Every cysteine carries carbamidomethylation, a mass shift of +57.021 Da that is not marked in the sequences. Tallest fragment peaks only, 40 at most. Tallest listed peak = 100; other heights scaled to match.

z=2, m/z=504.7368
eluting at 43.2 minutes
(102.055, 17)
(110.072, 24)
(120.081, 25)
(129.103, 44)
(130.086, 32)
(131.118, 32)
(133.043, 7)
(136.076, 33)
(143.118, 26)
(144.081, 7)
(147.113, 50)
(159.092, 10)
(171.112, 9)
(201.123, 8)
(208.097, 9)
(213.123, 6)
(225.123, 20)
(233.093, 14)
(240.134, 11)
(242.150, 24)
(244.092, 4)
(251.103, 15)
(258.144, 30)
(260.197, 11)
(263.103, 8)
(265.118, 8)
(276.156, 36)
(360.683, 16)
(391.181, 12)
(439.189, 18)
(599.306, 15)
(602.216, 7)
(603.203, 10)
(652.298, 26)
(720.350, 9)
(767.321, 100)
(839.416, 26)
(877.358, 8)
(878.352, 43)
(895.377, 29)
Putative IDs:
1. IQDFNDEK (99%)
Formula: C43H65N11O17; Monoisotopic mass: 1007.4560 Da; Protein: Intermembrane lipid transfer protein VPS13D (VPS13D, Q5THJ4); Species: Homo sapiens; Observed mass: 1007.459 Da
Assignments:
767.321 y6
147.113 y1
129.103 y1-18
878.352 y7-17
276.156 y2
130.086 y1-17
258.144 y2-18
895.377 y7
652.298 y5
120.081 imm(F)
242.150 b2
225.123 b2-17
439.189 y7-18^2+
102.055 imm(E)
391.181 y3
263.103 DF internal
244.092 QD internal

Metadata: In terms of species, the sample is from Homo sapiens. Sample details: material: colorectal tissue, microdissected cells (FFPE); clinical group: adenoma. Proteolysis was carried out with trypsin. Fragmentation was carried out by HCD.